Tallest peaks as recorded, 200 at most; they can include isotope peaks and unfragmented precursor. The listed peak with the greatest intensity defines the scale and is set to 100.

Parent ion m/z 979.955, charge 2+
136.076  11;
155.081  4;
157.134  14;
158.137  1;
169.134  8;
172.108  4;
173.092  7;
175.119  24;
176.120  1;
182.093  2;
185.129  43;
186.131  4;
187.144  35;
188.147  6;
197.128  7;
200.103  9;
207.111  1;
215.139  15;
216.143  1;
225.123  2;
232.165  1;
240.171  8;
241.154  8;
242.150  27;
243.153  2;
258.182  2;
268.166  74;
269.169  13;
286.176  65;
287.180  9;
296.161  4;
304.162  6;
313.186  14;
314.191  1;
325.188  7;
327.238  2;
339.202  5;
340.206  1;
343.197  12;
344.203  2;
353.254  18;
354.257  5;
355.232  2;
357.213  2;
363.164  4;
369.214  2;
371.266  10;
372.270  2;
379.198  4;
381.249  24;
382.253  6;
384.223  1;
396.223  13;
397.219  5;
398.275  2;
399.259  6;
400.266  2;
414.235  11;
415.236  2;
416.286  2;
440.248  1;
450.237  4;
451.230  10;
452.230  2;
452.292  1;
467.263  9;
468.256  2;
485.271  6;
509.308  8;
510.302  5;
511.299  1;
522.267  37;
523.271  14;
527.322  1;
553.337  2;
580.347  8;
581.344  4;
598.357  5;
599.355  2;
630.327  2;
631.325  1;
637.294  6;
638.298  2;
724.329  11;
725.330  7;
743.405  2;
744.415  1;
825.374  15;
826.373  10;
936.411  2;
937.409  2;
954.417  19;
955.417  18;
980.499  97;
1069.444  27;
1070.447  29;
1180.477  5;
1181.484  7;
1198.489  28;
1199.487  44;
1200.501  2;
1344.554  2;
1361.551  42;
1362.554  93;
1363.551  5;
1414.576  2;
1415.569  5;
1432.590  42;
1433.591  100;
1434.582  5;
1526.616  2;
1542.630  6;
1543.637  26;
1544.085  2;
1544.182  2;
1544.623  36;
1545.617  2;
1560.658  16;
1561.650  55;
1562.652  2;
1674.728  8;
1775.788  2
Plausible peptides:
* LATIQAYEDETSDAFER: near certain, 99%
Modified residues: none; Molecular formula: C84H127N21O33; Theoretical neutral mass: 1957.8905 Da; Share of listed intensity explained: 58%; Bond coverage: 15 of 16; Measured neutral mass: 1957.895 Da; Residues the ladder does not order: L1-A2
Peak annotations:
y1	175.119
y2	304.162
y3	451.230
y4	522.267
y5	637.294
y6	724.329
y7	825.374
y8	954.417
y9	1069.444
y10	1198.489
y11	1361.551
y12	1432.590
y13	1560.658
b2	185.129
b3	286.176
b4	399.259
b5	527.322
b6	598.357
y8-H2O	936.411
y10-H2O	1180.477
y12-H2O	1414.576
y12-NH3	1415.569
y13-H2O	1542.630
b3-H2O	268.166
b4-H2O	381.249
b5-H2O	509.308
b6-H2O	580.347
b7-H2O	743.405
a2	157.134
a3	258.182
a4	371.266
AT-H2O internal	155.081
QA-CO internal	172.108
AT internal	173.092
TI-CO internal	187.144
TI-H2O internal	197.128
QA internal	200.103
TI internal	215.139
IQ internal	242.150
IQA internal	313.186
TIQ-H2O internal	325.188
TIQ internal	343.197
QAY internal	363.164
ATIQ internal	414.235
Imm-Y	136.076
a2 iso1	158.137
y1 iso1	176.120
b2 iso1	186.131
TI-CO internal iso1	188.147
TI internal iso1	216.143
IQ internal iso1	243.153
b3-H2O iso1	269.169
b3 iso1	287.180
IQA internal iso1	314.191
TIQ internal iso1	344.203
a4 iso1	372.270
b4-H2O iso1	382.253
b4 iso1	400.266
ATIQ internal iso1	415.236
y3 iso1	452.230
y4 iso1	523.271
y5 iso1	638.298
y6 iso1	725.330
b7-H2O iso1	744.415
y7 iso1	826.373
y8 iso1	955.417
y9 iso1	1070.447
y10-H2O iso1	1181.484

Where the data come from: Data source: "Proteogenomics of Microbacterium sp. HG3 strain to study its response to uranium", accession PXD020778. Species of origin: Microbacterium sp. Sample details: strain: HG3. Enzymatic digestion was performed using trypsin. Instrument used: Q Exactive HF.